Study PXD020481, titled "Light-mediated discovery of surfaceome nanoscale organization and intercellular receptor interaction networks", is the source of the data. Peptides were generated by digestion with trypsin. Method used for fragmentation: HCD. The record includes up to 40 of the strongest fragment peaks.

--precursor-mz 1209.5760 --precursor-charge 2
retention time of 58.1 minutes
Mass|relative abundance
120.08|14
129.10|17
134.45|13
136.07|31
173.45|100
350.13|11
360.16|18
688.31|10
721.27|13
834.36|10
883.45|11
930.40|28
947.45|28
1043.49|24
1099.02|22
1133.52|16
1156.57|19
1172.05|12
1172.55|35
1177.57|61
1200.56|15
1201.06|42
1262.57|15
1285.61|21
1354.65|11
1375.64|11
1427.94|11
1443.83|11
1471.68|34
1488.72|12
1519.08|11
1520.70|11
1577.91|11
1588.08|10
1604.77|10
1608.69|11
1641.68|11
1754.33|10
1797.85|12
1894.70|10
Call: SM[+15.9949]GGKEDLIWELLNQAQEHFG, probability 99%
Molecular formula: C106H160N28O35S
Mass error: +2.2 ppm
Cleavages seen: 10 of 20
Source protein: Serotransferrin (TF, P02787)
Residues: 274-294
Species: Homo sapiens
Measured neutral mass: 2417.137 Da
Peptide ends: one end was not made by the enzyme
Order taken from the database: S1-D7, N14-Q15, A16-E18, H19-F20
Peak labels: 120.08 Imm-F; 360.16 y3; 688.31 y6; 721.27 b7; 834.36 b8; 883.45 b9-CH4SO; 930.40 y8; 947.45 b9; 1043.49 y9; 1133.52 b10; 1156.57 y10; 1172.05 b20^2; 1177.57 prec-CH4SO^2; 1200.56 prec-H2O^2; 1201.06 prec-NH3^2; 1262.57 b11; 1285.61 y11; 1375.64 b12; 1471.68 y12; 1488.72 b13